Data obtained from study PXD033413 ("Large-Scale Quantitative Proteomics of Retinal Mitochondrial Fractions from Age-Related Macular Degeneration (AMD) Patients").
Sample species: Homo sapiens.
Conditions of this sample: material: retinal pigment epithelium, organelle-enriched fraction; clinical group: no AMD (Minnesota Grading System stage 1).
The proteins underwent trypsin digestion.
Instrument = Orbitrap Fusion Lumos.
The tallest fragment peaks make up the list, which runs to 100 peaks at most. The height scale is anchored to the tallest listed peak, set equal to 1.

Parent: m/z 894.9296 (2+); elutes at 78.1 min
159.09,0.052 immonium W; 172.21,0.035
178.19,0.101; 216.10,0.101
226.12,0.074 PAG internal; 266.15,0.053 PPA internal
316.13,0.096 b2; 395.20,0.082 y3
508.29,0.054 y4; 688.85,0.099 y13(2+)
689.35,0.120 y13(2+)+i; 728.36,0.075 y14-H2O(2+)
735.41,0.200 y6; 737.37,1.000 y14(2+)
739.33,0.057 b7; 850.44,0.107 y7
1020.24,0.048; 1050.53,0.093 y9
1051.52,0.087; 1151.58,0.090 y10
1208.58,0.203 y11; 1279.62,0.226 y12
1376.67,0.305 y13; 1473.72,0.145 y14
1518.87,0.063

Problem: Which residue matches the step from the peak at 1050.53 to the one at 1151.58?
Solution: The interval measures 101.05 and matches threonine (T), residue mass 101.05.

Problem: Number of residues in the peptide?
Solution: Residue count: 16.

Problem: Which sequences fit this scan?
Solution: WEPPAGTAEDQVLGYR
Match confidence: high
Competing matches: none close

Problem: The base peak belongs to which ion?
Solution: The ion observed at m/z 737.37 is y14(2+). It represents the last 14 residues (PPAGTAEDQVLGYR), charge 2+.